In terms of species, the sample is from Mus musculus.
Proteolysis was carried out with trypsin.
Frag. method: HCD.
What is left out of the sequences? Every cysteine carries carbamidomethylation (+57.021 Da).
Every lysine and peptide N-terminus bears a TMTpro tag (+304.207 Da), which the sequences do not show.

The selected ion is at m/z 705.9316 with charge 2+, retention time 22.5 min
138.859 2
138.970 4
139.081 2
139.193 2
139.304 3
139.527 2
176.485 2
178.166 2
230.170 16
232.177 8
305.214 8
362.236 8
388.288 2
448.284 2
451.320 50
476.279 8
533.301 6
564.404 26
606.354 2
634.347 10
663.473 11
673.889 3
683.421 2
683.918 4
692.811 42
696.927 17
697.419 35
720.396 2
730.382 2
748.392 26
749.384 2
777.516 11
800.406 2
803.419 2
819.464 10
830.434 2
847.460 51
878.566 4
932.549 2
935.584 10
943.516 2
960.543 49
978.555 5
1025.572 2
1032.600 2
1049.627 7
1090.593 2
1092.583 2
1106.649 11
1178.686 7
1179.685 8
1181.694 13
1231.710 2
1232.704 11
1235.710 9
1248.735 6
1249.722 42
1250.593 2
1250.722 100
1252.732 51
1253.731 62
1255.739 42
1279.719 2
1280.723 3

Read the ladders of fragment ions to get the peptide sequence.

For the precursor at m/z 705.9316 in charge state 2+, the neutral mass is 1409.849 Da.

Reading the y ions from the C-terminus, with water plus a proton (19.018) as the start:
y1 451.320: +432.302 = K(+304.21)
y2 564.404: +113.084 = L/I
y3 663.473: +99.069 = V
y4 777.516: +114.043 = N
y5 878.566: +101.050 = T
y6 935.584: +57.018 = G
y7 1049.627: +114.043 = N
Interval from the last y ion to the full peptide (MH+): 361.23 = G with the terminal +304.21

The b series is read from the N-terminus and starts from a proton (1.007):
b1 362.236: +361.229 = G with the terminal +304.21
b2 476.279: +114.043 = N
b3 533.301: +57.022 = G
b4 634.347: +101.046 = T
b5 748.392: +114.045 = N
b6 847.460: +99.068 = V
b7 960.543: +113.083 = L/I
From the last b ion up to MH+ less water: 432.30 = K(+304.21)

Peptide: GNGTNVIK | calculated mass: 1409.849 Da. The ladders do not distinguish L from I.

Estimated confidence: very high, 99%
What each peak is:
- y1, 451.32
- y2, 564.40
- y3, 663.47
- y4, 777.52
- y5, 878.57
- y6, 935.58
- y7, 1049.63
- b1, 362.24
- b2, 476.28
- b3, 533.30
- b4, 634.35
- b5, 748.39
- b6, 847.46
- b7, 960.54
- y7-NH3, 1032.60
- b5-H2O, 730.38
- b6-NH3, 830.43
- b7-NH3, 943.52
- a2, 448.28
- a4, 606.35
- a5, 720.40
- a6, 819.46
- a7, 932.55
- parent-H2O²⁺, 696.93
- parent-NH3²⁺, 697.42
- intact tag, 305.21